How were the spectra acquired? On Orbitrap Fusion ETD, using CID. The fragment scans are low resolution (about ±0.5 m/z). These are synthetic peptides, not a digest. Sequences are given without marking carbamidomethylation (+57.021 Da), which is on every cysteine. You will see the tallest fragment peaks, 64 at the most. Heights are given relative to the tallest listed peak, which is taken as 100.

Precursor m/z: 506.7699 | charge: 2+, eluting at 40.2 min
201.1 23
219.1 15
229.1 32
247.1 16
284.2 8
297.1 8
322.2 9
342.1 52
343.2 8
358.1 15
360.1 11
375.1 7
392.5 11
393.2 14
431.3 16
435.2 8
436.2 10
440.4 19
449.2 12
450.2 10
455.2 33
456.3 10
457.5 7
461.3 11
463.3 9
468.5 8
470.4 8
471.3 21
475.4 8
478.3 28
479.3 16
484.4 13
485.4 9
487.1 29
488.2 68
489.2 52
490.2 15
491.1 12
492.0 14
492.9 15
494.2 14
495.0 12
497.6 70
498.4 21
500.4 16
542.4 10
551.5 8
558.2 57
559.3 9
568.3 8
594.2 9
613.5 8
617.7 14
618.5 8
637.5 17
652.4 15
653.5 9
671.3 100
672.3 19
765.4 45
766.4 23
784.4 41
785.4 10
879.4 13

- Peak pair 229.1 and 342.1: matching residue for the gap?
  The residue matching the gap of 113.0 is leucine or isoleucine (L/I), residue mass 113.1.

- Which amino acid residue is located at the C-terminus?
  D, aspartate.

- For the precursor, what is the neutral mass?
  Evaluating 2 × (m/z − 1.00728) gives 1011.525 Da.

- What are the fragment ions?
  358.1 -> y3 +SHD, 471.3 -> y4 +I, 558.2 -> y5 +S, 671.3 -> y6 +I, 784.4 -> y7 +I, 449.2 -> y8++ +L, 229.1 -> b2 +DL, 342.1 -> b3 +I, 455.2 -> b4 +I, 542.4 -> b5 +S, 879.4 -> b8 +ISH, 201.1 -> a2, 497.6 -> precursor-H2O++, 456.3 -> b4 isotope, 559.3 -> y5 isotope, 672.3 -> y6 isotope, 785.4 -> y7 isotope

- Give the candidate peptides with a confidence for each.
  DLIISISHD
Confidence: confident
Alternatives: -

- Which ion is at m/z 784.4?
  m/z 784.4: y7, the last 7 residues (IISISHD), charge 1+.

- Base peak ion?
  Peak m/z 671.3 -> y6: the last 6 residues (ISISHD), charge 1+.